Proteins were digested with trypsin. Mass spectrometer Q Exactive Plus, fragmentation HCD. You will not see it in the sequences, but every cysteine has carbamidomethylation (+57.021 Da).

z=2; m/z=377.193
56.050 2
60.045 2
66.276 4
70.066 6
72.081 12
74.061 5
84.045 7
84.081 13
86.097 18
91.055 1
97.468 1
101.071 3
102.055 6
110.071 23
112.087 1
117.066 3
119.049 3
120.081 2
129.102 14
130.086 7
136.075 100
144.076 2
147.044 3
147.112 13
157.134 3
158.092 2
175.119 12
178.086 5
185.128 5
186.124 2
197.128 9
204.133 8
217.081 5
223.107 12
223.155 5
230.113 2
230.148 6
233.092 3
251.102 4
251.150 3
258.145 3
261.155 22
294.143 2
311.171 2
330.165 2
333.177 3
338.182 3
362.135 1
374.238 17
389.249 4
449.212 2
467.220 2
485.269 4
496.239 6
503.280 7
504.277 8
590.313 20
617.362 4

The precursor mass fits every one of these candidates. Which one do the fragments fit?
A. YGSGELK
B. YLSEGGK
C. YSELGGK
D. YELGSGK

C; YSELGGK.

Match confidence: secure, 99%
Peak identities: immonium Y = 136.075, y3+ = 261.155, y6+ = 590.313, immonium L/I = 86.097, y4+ = 374.238, y1-H2O+ = 129.102, y1+ = 147.112, immonium K-NH3 = 84.081, a2+ = 223.107, y2+ = 204.133, y1-NH3+ = 130.086, y5+ = 503.280, immonium E-H2O = 84.045, immonium E = 102.055, internal SE = 217.081, y5-H2O+ = 485.269, b2+ = 251.102, b2-H2O+ = 233.092, immonium S = 60.045, internal SEL = 330.165, y2-H2O+ = 186.124, b3-H2O+ = 362.135